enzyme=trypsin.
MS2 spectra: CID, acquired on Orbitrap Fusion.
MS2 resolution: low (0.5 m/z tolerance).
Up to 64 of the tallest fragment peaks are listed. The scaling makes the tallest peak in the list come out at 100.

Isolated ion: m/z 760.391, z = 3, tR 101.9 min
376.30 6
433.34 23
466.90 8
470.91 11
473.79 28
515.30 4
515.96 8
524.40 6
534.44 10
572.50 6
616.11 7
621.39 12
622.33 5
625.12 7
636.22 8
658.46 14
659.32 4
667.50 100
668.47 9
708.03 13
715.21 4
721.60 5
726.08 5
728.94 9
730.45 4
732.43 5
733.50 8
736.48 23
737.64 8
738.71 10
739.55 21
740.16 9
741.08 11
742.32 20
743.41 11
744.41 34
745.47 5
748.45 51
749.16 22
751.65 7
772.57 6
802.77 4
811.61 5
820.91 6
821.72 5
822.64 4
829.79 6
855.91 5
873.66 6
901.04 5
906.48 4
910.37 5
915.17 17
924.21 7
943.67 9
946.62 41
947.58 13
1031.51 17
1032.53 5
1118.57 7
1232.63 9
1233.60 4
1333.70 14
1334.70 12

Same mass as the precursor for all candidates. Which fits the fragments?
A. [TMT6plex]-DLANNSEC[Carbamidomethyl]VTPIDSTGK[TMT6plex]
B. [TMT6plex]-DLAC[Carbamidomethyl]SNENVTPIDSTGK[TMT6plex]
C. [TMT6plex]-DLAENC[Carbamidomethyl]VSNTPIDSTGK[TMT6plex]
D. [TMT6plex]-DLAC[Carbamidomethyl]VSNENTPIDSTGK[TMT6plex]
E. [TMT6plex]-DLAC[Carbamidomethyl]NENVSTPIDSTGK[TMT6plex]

Option: C; peptide: [TMT6plex]-DLAENC[Carbamidomethyl]VSNTPIDSTGK[TMT6plex]. Matching the b and y ions to the spectrum gives 10 for A, 10 for B, 16 for C, 11 for D and 12 for E.

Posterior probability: 0.99
What each peak is:
y1: 376.30
y2: 433.34
y7^2: 473.79
y8^2: 524.40
y3: 534.44
y4: 621.39
y4 M+1: 622.33
y10^2: 625.12
b4: 658.46
b4 M+1: 659.32
b10^2: 667.50
y5: 736.48
y5 M+1: 737.64
a5: 744.41
y13^2: 811.61
b14^2: 873.66
b15-H2O^2: 915.17
b15^2: 924.21
b16-H2O^2: 943.67
y7: 946.62
y7 M+1: 947.58
b7: 1031.51
b7 M+1: 1032.53
b8: 1118.57
b9: 1232.63
b9 M+1: 1233.60
b10: 1333.70
b10 M+1: 1334.70